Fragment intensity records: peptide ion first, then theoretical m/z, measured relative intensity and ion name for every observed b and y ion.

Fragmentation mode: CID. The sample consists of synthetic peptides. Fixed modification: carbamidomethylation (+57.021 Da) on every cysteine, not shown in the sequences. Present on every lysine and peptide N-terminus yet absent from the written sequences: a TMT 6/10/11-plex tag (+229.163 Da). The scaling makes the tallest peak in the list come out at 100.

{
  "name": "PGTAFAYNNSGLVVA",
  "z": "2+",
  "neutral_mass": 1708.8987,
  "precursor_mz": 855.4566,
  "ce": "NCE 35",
  "peakList": {"485.292": [8, "b3"],"556.329": [31, "b4"],"659.372": [8, "y7"],"703.398": [69, "b5"],"773.415": [38, "y8"],"774.435": [85, "b6"],"936.479": [15, "y9"],"937.498": [100, "b7"],"1051.541": [31, "b8"],"1165.584": [15, "b9"],"1252.616": [8, "b10"],"1309.637": [15, "b11"],"1422.721": [23, "b12"]}
}

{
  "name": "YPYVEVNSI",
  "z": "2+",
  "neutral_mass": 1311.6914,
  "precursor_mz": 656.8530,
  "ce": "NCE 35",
  "peakList": {"219.134": [11, "y2"],"333.177": [28, "y3"],"393.234": [22, "b1"],"432.245": [11, "y4"],"490.286": [28, "b2"],"561.288": [28, "y5"],"752.418": [61, "b4"],"881.461": [94, "b5"],"920.472": [17, "y8"],"980.529": [100, "b6"],"1094.572": [39, "b7"]}
}

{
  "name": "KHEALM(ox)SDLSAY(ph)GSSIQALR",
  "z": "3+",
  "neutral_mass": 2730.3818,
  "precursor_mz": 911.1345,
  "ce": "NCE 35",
  "peakList": {"288.203": [1, "y2"],"294.218": [1, "b1^2+"],"300.695": [3, "y5^2+"],"359.240": [7, "y3"],"362.747": [6, "b2^2+"],"387.727": [2, "y7^2+"],"416.238": [4, "y8^2+"],"427.268": [24, "b3^2+"],"462.787": [22, "b4^2+"],"487.299": [9, "y4"],"519.329": [18, "b5^2+"],"537.753": [2, "y9^2+"],"573.271": [4, "y10^2+"],"587.428": [10, "b1"],"592.847": [18, "b6^2+"],"600.383": [8, "y5"],"616.787": [5, "y11^2+"],"636.363": [7, "b7^2+"],"673.329": [4, "y12^2+"],"687.415": [11, "y6"],"693.876": [84, "b8^2+"],"724.487": [7, "b2"],"730.843": [7, "y13^2+"],"750.418": [57, "b9^2+"],"774.447": [16, "y7"],"793.934": [19, "b10^2+"],"829.453": [16, "b11^2+"],"831.468": [42, "y8"],"847.876": [52, "y15^2+"],"853.530": [100, "b3"],"924.567": [5, "b4"],"939.937": [4, "y17^2+"],"950.968": [11, "b12^2+"],"979.478": [7, "b13^2+"],"1004.458": [4, "y18^2+"],"1022.994": [6, "b14^2+"],"1037.651": [10, "b5"],"1066.510": [5, "b15^2+"],"1072.988": [5, "y19^2+"],"1074.498": [32, "y9"],"1123.052": [7, "b16^2+"],"1145.535": [30, "y10"],"1184.686": [4, "b6"],"1187.082": [10, "b17^2+"],"1222.600": [9, "b18^2+"],"1232.567": [50, "y11"],"1271.718": [3, "b7"],"1279.142": [13, "b19^2+"],"1345.651": [33, "y12"],"1386.745": [2, "b8"],"1460.678": [6, "y13"],"1499.829": [1, "b9"],"1547.710": [7, "y14"],"1878.867": [1, "y17"]}
}

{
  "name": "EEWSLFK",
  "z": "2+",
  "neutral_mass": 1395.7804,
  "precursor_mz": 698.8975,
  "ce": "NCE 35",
  "peakList": {"359.213": [36, "b1"],"376.276": [100, "y1"],"455.273": [2, "y5^2+"],"488.255": [87, "b2"],"523.344": [64, "y2"],"636.428": [37, "y3"],"674.335": [61, "b3"],"723.460": [98, "y4"],"761.367": [53, "b4"],"874.451": [53, "b5"],"909.540": [91, "y5"],"1021.519": [53, "b6"],"1038.582": [66, "y6"]}
}

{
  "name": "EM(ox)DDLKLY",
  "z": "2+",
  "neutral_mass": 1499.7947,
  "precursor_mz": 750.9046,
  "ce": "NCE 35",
  "peakList": {"359.213": [14, "b1"],"506.248": [3, "b2"],"571.802": [45, "y7^2+"],"603.826": [60, "b6^2+"],"621.275": [42, "b3"],"652.423": [13, "y3"],"660.368": [68, "b7^2+"],"736.302": [51, "b4"],"765.507": [100, "y4"],"849.386": [6, "b5"],"880.534": [75, "y5"],"995.561": [7, "y6"],"1142.596": [6, "y7"]}
}

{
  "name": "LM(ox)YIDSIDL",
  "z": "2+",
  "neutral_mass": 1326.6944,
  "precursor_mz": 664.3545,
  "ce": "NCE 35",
  "peakList": {"247.129": [36, "y2"],"343.254": [5, "b1"],"360.213": [5, "y3"],"447.245": [7, "y4"],"490.290": [11, "b2"],"562.272": [25, "y5"],"653.353": [15, "b3"],"675.356": [3, "y6"],"766.437": [62, "b4"],"838.419": [3, "y7"],"881.464": [30, "b5"],"968.496": [41, "b6"],"985.455": [3, "y8"],"1081.580": [100, "b7"],"1196.607": [31, "b8"]}
}

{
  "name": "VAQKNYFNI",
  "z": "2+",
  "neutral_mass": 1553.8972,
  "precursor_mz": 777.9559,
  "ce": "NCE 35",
  "peakList": {"329.239": [5, "b1"],"400.276": [4, "b2"],"443.300": [4, "b4^2+"],"500.321": [11, "b5^2+"],"528.334": [3, "b3"],"581.853": [24, "b6^2+"],"655.387": [37, "b7^2+"],"712.409": [100, "b8^2+"],"885.592": [3, "b4"],"999.635": [2, "b5"],"1027.577": [5, "y6"],"1155.636": [5, "y7"],"1162.698": [2, "b6"],"1226.673": [14, "y8"],"1309.767": [2, "b7"]}
}

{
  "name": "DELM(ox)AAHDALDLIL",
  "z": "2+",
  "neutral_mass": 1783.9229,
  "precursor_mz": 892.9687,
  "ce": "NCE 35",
  "peakList": {"345.197": [2, "b1"],"507.250": [2, "b7^2+"],"564.763": [4, "b8^2+"],"587.324": [1, "b3"],"600.282": [10, "b9^2+"],"657.418": [13, "y6"],"714.337": [74, "b11^2+"],"720.874": [2, "y13^2+"],"734.359": [3, "b4"],"770.879": [100, "b12^2+"],"772.445": [4, "y7"],"805.396": [4, "b5"],"827.421": [54, "b13^2+"],"876.433": [4, "b6"],"909.504": [1, "y8"],"1013.492": [3, "b7"],"1128.519": [2, "b8"],"1199.556": [1, "b9"],"1312.641": [1, "b10"]}
}

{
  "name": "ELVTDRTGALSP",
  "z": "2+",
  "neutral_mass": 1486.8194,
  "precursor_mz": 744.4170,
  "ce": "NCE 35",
  "peakList": {"359.213": [17, "b1"],"444.245": [4, "y5"],"459.238": [2, "y9^2+"],"472.297": [24, "b2"],"508.772": [4, "y10^2+"],"522.798": [2, "b7^2+"],"545.293": [2, "y6"],"551.309": [5, "b8^2+"],"565.314": [3, "y11^2+"],"571.365": [26, "b3"],"586.827": [20, "b9^2+"],"643.369": [57, "b10^2+"],"672.413": [29, "b4"],"686.885": [100, "b11^2+"],"701.394": [63, "y7"],"787.440": [54, "b5"],"816.421": [6, "y8"],"917.469": [16, "y9"],"943.541": [2, "b6"],"1016.537": [17, "y10"],"1044.589": [2, "b7"],"1101.610": [1, "b8"],"1129.621": [19, "y11"],"1172.647": [4, "b9"],"1285.731": [5, "b10"],"1372.763": [2, "b11"]}
}